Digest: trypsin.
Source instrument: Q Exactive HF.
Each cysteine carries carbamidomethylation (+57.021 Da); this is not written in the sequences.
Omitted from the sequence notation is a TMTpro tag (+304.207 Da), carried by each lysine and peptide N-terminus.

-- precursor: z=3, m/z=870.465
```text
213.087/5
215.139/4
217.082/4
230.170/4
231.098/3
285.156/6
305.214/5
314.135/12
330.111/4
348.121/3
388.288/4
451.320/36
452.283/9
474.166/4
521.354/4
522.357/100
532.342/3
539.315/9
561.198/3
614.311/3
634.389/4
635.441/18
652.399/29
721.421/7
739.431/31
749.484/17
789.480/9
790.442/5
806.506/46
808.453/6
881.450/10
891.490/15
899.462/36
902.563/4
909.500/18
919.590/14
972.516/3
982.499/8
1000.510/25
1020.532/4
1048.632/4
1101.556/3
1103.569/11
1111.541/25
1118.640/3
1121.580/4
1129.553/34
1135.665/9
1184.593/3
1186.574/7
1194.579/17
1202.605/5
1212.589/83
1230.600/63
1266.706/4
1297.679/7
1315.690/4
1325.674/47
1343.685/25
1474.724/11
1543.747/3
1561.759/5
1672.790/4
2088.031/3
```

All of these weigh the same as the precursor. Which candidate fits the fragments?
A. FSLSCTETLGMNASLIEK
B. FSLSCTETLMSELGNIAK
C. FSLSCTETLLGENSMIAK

FSLSCTETLMSELGNIAK (B). Number of matched b and y ions: 11 for A, 21 for B and 14 for C.

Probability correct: 99%
Explained peaks: 213.087 (internal-TE-H2O), 215.139 (internal-TL), 217.082 (internal-SE), 231.098 (internal-TE), 285.156 (internal-LGN), 305.214 (cleaved tag), 330.111 (internal-MSE-H2O), 348.121 (internal-MSE), 451.320 (y1), 452.283 (b1), 522.357 (y2), 539.315 (b2), 634.389 (b3-H2O), 635.441 (y3), 652.399 (b3), 721.421 (b4-H2O), 739.431 (b4), 749.484 (y4), 789.480 (y5-NH3), 806.506 (y5), 881.450 (b5-H2O), 899.462 (b5), 902.563 (y6-NH3), 919.590 (y6), 972.516 (a6), 982.499 (b6-H2O), 1000.510 (b6), 1048.632 (y7), 1101.556 (a7), 1111.541 (b7-H2O), 1118.640 (y8-NH3), 1129.553 (b7), 1135.665 (y8), 1202.605 (a8), 1212.589 (b8-H2O), 1230.600 (b8), 1266.706 (y9), 1315.690 (a9), 1325.674 (b9-H2O), 1343.685 (b9), 1474.724 (b10), 1543.747 (b11-H2O), 1561.759 (b11), 1672.790 (b12-H2O), 2088.031 (b16)